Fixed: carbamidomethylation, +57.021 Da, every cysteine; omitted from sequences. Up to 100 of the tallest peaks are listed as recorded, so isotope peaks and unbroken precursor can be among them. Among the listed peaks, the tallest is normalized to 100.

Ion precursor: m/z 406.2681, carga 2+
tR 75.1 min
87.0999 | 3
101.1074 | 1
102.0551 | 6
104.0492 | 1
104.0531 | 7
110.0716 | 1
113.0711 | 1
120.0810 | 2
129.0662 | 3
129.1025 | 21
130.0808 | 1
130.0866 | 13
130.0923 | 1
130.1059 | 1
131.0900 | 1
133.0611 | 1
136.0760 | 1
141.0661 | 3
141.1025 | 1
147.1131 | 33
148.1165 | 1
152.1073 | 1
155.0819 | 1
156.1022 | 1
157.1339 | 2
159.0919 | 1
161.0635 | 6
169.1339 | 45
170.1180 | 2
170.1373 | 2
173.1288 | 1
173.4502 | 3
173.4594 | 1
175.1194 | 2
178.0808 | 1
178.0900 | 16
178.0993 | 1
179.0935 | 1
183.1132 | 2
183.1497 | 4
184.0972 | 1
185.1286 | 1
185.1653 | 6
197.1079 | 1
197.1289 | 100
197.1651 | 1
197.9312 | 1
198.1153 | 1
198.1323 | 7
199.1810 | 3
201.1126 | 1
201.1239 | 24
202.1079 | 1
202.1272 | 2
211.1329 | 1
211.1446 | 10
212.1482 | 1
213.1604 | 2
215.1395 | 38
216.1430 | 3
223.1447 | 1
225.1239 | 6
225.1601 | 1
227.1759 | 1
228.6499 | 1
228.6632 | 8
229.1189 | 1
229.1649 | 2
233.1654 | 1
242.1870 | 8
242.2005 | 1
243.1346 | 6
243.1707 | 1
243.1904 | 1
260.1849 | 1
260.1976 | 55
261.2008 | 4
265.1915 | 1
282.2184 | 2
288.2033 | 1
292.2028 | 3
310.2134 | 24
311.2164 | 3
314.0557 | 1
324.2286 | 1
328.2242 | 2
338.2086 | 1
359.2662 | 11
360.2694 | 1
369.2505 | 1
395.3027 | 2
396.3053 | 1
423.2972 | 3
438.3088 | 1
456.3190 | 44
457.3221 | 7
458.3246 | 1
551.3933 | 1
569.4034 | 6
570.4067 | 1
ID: ELLPVIK (firm)
PTMs: none; Calculated monoisotopic mass: 810.5215 Da; Mass error: +0.2 ppm; Intensity explained: 81%; Backbone bonds with an ion: 5 of 6; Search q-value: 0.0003; Residues whose order the peaks leave open: E1-L2
Explained peaks:
mz,ion
101.11,imm(K)
102.06,a1+
129.10,y1-H2O+
130.09,y1-NH3+
131.09,y1-NH3+ 13C
147.11,y1+
148.12,y1+ 13C
169.13,PV-CO internal
170.14,PV-CO internal 13C
183.15,LP-CO internal
185.17,VI-CO internal
197.13,PV internal
199.18,LL-CO internal
211.14,LP internal
212.15,LP internal 13C
213.16,VI internal
215.14,a2+
216.14,a2+ 13C
225.12,b2-H2O+
227.18,LL internal
228.66,y4++
229.16,y4++ 13C
242.19,y2-H2O+
243.13,b2+
243.17,y2-NH3+
260.20,y2+
261.20,y2+ 13C
310.21,LPV internal
311.22,LPV internal 13C
324.23,LLP internal
328.22,a3+
338.21,b3-H2O+
359.27,y3+
360.27,y3+ 13C
423.30,LLPV internal
438.31,y4-H2O+
456.32,y4+
457.32,y4+ 13C
458.32,y4+ 13C2
569.40,y5+
570.41,y5+ 13C

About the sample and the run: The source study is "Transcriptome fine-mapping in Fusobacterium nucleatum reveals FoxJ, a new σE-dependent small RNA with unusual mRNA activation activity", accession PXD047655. Species sampled: Fusobacterium nucleatum subsp. nucleatum ATCC 23726. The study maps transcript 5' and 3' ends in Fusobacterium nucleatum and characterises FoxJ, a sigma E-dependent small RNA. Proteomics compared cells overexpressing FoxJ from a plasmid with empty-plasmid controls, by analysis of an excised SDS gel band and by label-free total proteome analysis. Sample conditions: strain: ATCC 23726; material: cells; genome: NZ_CP028109.1. The peptides come from proteins digested with trypsin. These are HCD spectra acquired on Orbitrap Fusion.